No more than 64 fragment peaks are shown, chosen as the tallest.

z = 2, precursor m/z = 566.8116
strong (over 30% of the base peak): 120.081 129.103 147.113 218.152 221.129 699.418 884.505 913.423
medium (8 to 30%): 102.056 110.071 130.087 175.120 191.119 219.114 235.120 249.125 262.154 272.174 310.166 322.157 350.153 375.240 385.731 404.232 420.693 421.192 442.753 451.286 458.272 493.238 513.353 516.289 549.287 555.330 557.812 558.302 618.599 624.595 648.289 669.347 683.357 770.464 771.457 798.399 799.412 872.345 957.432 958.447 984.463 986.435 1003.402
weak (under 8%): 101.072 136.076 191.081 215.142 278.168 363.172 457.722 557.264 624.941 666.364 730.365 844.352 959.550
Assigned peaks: imm F (120.081) | a2 (221.129) | y8 (884.505) | y6 (699.418) | y8^2 (442.753) | y7 (770.464) | y1 (175.120) | b2 (249.125) | precursor-NH3^2 (558.302) | y9^2 (516.289) | y2 (272.174) | y4 (513.353) | precursor-H2O^2 (557.812) | imm E (102.056) | y7^2 (385.731) | b3 (363.172)
Sequence: TFNAGEKIPR - 0.99
Elemental formula: C50H81N15O15 | Monoisotopic mass: 1131.6037 Da | Precursor error: +4.4 ppm | Backbone bonds with an ion: 7 of 9

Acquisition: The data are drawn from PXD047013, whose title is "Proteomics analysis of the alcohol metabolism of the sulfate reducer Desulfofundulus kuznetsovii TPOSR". The specimen is from Desulfofundulus sp. TPOSR. Sample conditions: strain: TPOSR (DSM 110707); genome: GCF_011393055.1; material: cells; treatment: lactate (20 mM) as electron donor; time: mid-exponential phase. Digested with trypsin. Measured on Orbitrap Exploris 480 (HCD).